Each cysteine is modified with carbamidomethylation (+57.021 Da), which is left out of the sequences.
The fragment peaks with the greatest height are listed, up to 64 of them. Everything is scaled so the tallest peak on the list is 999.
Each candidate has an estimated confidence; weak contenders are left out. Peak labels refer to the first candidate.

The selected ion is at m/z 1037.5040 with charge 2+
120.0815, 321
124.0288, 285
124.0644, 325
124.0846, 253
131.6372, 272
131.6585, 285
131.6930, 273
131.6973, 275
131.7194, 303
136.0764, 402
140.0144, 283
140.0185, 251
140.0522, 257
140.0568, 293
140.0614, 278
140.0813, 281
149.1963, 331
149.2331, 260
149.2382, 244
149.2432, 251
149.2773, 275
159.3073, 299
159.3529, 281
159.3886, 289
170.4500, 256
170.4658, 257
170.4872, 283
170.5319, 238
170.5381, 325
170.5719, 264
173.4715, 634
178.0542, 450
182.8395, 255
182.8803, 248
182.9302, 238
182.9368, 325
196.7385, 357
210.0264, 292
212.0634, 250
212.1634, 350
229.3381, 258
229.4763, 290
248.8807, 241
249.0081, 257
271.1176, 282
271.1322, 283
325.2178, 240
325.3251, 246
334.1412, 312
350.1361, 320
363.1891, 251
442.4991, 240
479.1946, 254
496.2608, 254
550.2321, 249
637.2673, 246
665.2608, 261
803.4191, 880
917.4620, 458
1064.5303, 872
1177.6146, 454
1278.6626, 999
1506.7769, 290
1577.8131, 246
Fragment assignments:
363.19: y3
803.42: y7
917.46: y8
1064.53: y9
1177.61: y10
1278.66: y11
1506.78: y13
1577.81: y14
350.14: b3
479.19: b4-H2O
550.23: b5-H2O
665.26: b6-H2O
334.14: int FAD
120.08: imm(F)
136.08: imm(Y)
Leading candidate: EGYFADITIFNPETITDK
Est. probability: 99%
Chemical formula: C95H140N20O32
Calculated mass: 2072.9943 Da
Mass error: -0.4 ppm
Backbone bonds with an ion: 9 of 17
From protein: Silmilar to D-aminoacylase (dan, A0A2C9CA15)
Protein's organism: Kuenenia stuttgartiensis
Observed mass: 2072.993 Da
Order not fixed by the main ion series: E1-Y3, D6-I7, P12-I15, T16-K18

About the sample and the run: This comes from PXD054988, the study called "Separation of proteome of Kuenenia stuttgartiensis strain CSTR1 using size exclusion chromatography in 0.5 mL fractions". The material is from Candidatus Kuenenia stuttgartensis. Recorded for this sample: run type: fraction series; strain: CSTR1; material: cell extract; extract: size exclusion fraction F18 (0.5 mL); fraction: F18. The digest was prepared with trypsin. MS/MS on Orbitrap Fusion, fragmentation by HCD.